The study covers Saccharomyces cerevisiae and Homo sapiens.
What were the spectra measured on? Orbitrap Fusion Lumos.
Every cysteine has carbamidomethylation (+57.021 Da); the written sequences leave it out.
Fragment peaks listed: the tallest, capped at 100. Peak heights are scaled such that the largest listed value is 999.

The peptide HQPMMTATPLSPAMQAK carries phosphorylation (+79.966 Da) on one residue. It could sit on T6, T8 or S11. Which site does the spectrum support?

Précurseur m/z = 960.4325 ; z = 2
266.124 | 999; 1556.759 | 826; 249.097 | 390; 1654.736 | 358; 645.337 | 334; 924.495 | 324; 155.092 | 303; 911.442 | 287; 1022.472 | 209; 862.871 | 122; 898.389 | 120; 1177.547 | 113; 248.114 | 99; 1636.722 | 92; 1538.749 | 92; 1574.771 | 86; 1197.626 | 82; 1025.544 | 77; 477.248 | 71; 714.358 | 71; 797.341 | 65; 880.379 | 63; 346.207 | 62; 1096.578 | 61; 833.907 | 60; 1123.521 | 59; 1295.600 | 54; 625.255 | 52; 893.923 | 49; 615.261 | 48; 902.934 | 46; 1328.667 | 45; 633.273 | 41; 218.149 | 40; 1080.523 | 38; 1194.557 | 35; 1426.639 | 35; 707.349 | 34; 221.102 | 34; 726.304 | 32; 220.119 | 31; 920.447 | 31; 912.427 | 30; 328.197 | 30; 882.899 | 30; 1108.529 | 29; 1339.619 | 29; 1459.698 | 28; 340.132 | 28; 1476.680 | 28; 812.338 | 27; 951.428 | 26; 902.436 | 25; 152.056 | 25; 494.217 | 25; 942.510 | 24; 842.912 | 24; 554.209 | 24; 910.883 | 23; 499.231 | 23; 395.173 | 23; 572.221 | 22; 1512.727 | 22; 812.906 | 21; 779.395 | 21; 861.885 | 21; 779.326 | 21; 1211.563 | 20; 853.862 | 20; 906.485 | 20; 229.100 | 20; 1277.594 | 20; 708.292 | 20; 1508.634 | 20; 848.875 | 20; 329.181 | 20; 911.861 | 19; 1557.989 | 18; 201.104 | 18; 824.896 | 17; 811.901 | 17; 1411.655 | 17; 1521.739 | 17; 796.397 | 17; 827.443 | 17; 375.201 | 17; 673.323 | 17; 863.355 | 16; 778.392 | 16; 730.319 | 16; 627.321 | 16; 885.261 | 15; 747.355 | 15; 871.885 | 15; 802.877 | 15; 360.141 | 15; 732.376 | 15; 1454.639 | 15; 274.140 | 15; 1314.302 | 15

ion(s): b8 at 898.389, y9 at 1022.472 and b10 at 1108.529 | fits: S11 | does not fit: T8. Agreement with b7 at 797.341, b8 at 898.389 and y9 at 1022.472 is found for S11 but not for T6. The modification is placed on S11, which gives HQPMMTATPLS[Phospho]PAMQAK.

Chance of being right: 0.99
Peak labels:
218.149  y2
346.207  y3
477.248  y4
645.337  y6
812.338  y7
1022.472  y9
1123.521  y10
1194.557  y11
1295.600  y12
1426.639  y13
1654.736  y15
266.124  b2
494.217  b4
625.255  b5
726.304  b6
797.341  b7
898.389  b8
1108.529  b10
328.197  y3-H2O
329.181  y3-NH3
714.358  y7-H3PO4
827.443  y8-H3PO4
924.495  y9-H3PO4
1025.544  y10-H3PO4
1096.578  y11-H3PO4
1197.626  y12-H3PO4
1277.594  y12-H2O
1328.667  y13-H3PO4
1459.698  y14-H3PO4
1556.759  y15-H3PO4
1636.722  y15-H2O
842.912  y16-H3PO4 2+
882.899  y16-H2O 2+
248.114  b2-H2O
249.097  b2-NH3
708.292  b6-H2O
880.379  b8-H2O
1177.547  b11-H3PO4
673.323  b13-H3PO4 2+
1476.680  b14-H3PO4
802.877  b15-H3PO4 2+
1080.523  a10
911.442  parent-H3PO4 2+
951.428  parent-H2O 2+
201.104  int(PM-CO)
229.100  int(PM)
274.140  int(TAT)
360.141  int(PMM)
499.231  int(PAMQA)
633.273  int(PMMTAT)